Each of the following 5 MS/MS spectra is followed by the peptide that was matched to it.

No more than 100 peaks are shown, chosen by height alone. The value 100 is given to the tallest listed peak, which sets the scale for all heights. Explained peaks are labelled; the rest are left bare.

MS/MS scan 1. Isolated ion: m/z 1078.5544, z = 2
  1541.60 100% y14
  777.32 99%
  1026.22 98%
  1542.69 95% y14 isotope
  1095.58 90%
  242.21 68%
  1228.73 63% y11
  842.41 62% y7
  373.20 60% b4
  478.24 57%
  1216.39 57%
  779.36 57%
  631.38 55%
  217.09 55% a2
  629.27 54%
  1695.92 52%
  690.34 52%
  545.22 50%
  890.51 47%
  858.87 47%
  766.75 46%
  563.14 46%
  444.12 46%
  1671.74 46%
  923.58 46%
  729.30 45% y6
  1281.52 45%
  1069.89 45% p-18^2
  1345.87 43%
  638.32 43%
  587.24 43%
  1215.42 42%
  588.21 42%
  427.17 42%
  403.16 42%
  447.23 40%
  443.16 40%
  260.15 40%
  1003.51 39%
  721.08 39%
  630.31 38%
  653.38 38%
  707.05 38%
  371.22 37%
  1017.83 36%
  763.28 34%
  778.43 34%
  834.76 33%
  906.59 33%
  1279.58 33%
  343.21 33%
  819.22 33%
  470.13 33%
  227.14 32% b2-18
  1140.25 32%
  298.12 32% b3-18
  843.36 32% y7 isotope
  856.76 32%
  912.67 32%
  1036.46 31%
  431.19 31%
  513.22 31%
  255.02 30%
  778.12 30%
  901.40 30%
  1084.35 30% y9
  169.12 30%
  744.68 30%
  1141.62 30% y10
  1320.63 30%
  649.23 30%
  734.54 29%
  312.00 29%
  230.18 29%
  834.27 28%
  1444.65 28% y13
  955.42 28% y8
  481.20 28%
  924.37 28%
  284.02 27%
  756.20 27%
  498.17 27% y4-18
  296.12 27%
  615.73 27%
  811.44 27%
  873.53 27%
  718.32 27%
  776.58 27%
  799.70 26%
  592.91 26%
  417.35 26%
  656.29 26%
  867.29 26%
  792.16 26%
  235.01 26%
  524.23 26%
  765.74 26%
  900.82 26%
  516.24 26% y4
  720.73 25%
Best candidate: MIAGLEPTDSGEILVNQNVR
P(correct): 0.99
Species: Trichodesmium erythraeum
Observed mass: 2155.094 Da

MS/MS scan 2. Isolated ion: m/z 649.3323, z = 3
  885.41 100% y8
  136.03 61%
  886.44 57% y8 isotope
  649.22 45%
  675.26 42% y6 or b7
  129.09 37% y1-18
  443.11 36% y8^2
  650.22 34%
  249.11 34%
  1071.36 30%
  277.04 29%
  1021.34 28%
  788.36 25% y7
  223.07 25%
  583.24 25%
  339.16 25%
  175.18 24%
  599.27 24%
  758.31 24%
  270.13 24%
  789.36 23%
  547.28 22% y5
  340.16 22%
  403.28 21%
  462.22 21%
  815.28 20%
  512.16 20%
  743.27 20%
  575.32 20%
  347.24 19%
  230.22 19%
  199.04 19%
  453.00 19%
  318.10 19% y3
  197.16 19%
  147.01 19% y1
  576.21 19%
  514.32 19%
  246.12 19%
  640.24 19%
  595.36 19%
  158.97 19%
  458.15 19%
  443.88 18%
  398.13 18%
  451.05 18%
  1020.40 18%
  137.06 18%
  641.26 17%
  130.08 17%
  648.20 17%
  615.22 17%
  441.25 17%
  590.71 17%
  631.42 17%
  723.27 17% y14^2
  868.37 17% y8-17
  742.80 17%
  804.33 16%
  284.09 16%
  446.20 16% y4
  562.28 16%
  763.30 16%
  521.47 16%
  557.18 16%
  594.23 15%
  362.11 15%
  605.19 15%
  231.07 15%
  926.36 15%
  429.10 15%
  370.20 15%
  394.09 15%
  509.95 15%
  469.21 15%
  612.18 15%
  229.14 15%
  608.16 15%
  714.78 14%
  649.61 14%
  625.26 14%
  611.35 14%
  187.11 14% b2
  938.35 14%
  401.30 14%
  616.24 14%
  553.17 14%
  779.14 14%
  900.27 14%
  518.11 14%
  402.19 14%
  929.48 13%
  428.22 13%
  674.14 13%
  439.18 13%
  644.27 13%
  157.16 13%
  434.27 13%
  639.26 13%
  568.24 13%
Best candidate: GESQVSSSSIVPLQTQGNK
P(correct): 0.99
Species: Trichodesmium erythraeum
Observed mass: 1944.975 Da

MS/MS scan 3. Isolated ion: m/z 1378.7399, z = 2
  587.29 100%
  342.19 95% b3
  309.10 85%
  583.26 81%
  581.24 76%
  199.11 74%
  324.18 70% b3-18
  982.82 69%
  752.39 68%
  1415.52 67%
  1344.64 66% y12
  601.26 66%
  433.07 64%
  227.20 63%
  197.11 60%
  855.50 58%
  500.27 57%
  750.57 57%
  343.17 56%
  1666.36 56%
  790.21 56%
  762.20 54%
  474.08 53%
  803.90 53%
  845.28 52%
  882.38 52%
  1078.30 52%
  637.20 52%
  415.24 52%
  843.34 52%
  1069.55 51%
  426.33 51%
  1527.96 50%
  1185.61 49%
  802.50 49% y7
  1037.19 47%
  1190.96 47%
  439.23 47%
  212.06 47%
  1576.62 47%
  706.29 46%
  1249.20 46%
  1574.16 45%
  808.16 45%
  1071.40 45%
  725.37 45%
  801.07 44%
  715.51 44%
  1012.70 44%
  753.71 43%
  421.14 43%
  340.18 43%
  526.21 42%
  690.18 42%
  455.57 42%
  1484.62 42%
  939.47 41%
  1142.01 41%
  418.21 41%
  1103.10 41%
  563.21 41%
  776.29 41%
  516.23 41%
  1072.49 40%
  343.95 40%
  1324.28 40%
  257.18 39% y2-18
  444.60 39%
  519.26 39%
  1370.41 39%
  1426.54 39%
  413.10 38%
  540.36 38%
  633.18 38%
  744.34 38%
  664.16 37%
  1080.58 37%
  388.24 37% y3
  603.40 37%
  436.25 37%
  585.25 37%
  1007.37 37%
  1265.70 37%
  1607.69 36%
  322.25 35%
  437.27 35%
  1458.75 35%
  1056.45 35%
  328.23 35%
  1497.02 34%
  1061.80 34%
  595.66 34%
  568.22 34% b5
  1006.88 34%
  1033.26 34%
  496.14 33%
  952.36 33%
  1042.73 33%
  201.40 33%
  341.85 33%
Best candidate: EVLIINPNSAVVYDQLGEALTEIQK
P(correct): 0.90
Species: Trichodesmium erythraeum
Observed mass: 2755.465 Da

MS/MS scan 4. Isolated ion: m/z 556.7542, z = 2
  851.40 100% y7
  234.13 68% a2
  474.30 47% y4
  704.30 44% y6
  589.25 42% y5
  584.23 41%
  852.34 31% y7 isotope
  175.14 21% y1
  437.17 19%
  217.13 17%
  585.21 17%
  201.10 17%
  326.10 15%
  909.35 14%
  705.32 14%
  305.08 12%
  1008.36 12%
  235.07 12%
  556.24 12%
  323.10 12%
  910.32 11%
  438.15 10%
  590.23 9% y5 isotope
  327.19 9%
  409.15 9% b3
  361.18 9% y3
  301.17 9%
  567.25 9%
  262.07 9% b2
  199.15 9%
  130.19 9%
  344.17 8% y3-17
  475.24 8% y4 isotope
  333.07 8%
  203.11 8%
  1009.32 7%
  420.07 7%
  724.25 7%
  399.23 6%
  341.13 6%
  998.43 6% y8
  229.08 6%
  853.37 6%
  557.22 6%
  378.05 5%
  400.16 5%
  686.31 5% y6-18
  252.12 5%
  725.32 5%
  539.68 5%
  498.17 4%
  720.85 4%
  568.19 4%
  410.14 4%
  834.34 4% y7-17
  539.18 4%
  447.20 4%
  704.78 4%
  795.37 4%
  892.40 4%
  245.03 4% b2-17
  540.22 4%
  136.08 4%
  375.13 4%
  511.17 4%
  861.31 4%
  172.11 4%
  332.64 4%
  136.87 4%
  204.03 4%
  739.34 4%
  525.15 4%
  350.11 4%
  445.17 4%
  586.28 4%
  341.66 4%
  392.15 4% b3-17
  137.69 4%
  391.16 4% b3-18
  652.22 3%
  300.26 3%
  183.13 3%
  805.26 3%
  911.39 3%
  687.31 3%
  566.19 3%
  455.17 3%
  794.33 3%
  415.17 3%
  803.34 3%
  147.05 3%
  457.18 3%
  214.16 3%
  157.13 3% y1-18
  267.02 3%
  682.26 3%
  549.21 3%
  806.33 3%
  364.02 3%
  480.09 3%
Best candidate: NFFDDLGER
P(correct): 0.99
Species: Trichodesmium erythraeum
Observed mass: 1111.494 Da

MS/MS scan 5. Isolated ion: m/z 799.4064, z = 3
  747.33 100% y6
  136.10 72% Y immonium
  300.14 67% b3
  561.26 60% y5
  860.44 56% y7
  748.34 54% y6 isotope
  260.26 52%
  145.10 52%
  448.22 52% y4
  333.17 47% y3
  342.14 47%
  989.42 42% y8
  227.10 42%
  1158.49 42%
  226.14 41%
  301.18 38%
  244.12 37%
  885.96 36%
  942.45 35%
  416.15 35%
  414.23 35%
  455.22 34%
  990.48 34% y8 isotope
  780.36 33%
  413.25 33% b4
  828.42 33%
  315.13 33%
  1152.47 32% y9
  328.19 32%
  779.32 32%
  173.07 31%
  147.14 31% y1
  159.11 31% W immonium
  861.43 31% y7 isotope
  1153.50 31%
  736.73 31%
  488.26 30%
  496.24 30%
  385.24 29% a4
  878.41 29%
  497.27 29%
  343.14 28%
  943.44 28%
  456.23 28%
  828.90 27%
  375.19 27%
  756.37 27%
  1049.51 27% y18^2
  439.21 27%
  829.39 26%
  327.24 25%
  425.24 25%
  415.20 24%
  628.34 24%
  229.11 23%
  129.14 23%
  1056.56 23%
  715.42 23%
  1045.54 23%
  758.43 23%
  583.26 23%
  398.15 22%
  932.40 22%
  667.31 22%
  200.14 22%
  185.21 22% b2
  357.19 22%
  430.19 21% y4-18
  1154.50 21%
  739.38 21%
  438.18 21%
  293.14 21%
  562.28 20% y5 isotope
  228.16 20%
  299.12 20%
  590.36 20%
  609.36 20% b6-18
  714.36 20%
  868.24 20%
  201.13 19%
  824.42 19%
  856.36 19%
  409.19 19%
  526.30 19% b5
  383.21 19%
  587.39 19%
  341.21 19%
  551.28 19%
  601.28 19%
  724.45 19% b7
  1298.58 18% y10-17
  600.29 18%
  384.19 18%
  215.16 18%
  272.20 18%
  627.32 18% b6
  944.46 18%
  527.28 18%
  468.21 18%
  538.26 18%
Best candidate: IADLLTPQTGAYYEIWLDGEK
P(correct): 0.99
Species: Trichodesmium erythraeum
Observed mass: 2395.197 Da

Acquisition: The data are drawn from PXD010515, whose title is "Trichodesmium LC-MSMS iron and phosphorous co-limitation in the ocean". The sample originates from Trichodesmium erythraeum IMS101. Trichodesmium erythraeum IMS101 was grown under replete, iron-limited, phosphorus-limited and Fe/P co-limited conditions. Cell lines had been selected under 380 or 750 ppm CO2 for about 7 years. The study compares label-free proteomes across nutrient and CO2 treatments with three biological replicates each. Experimental condition: strain: IMS101. Enzymatic digestion was performed using trypsin. The instrument in this experiment was Orbitrap Fusion. Fragments were measured at unit resolution, so match them within 0.5 m/z.